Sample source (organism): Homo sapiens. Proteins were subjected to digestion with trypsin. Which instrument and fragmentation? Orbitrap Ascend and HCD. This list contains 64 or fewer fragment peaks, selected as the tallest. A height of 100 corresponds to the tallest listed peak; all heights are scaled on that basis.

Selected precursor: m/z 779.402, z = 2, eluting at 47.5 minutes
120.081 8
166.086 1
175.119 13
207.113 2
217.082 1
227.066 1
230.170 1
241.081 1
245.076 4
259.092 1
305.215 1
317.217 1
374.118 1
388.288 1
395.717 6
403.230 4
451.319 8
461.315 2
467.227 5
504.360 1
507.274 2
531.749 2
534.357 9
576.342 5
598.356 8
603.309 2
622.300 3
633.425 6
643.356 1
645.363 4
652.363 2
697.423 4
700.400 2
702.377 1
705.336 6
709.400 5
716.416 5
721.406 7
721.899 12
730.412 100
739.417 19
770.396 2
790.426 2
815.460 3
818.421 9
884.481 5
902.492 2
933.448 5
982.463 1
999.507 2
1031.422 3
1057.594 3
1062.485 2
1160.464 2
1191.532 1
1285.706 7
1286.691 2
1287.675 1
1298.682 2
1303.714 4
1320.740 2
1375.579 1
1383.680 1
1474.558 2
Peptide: [+304.2071]-RDS[+79.9663]IVAELDR
Est. probability: 99%
Alternatives: none found
Modified residues: a TMTpro tag on the N-terminus and phosphorylation on S3
Formula: C56[13C]7H110N17[15N]2O24P
Theoretical neutral mass: 1556.7884 Da
Matched intensity: 47%
Taxon: Homo sapiens
Precursor neutral mass: 1556.789 Da
Order not fixed by the main ion series: A6-E7, L8-D9
Peak identities: 175.119 [y1]; 305.215 [whole tag]; 403.230 [y3]; 461.315 [b1]; 576.342 [b2]; 603.309 [y5]; 643.356 [b9-H3PO4^2]; 645.363 [b3-H3PO4]; 702.377 [y6]; 730.412 [prec-H3PO4^2]; 770.396 [prec-H2O^2]; 815.460 [y7]; 884.481 [y8-H3PO4]; 982.463 [y8]; 999.507 [y9-H3PO4]; 1057.594 [b7-H3PO4]; 1285.706 [b9-H3PO4]; 1383.680 [b9]